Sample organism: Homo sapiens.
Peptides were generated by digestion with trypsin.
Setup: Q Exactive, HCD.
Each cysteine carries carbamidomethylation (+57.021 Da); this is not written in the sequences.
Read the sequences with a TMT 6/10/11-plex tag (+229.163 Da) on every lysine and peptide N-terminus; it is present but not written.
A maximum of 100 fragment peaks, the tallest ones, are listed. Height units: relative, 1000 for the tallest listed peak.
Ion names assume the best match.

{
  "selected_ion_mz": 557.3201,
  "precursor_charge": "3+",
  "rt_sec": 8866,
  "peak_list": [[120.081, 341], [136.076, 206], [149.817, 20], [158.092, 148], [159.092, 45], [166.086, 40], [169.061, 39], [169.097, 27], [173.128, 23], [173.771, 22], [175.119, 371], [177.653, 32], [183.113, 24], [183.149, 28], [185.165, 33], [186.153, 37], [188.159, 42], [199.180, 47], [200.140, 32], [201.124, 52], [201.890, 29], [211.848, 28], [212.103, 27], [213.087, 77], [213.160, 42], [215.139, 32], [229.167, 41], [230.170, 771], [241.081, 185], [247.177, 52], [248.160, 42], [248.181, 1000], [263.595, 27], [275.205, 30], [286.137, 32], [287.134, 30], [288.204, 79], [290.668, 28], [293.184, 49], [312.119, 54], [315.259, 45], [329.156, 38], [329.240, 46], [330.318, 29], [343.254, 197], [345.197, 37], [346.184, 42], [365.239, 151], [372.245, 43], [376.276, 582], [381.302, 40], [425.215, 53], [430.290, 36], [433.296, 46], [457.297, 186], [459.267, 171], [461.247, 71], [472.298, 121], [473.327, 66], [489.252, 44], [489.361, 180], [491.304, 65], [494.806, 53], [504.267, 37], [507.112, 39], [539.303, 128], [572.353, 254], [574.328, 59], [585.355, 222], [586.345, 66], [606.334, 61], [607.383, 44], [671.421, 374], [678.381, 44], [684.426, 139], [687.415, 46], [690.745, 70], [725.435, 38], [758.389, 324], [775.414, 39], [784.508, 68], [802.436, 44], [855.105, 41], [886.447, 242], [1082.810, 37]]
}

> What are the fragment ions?
230.170: cleaved tag, 671.421: y6, 175.119: y1, 758.389: b5, 572.353: y5, 886.447: b6, 343.254: b1, 457.297: b2, 459.267: y4, 158.092: y1-NH3, 784.508: y7, 586.345: b3, 315.259: a1, 346.184: y3, 329.156: y3-NH3

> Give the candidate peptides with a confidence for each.
LNEGDQIVLINGR
Confidence: 99%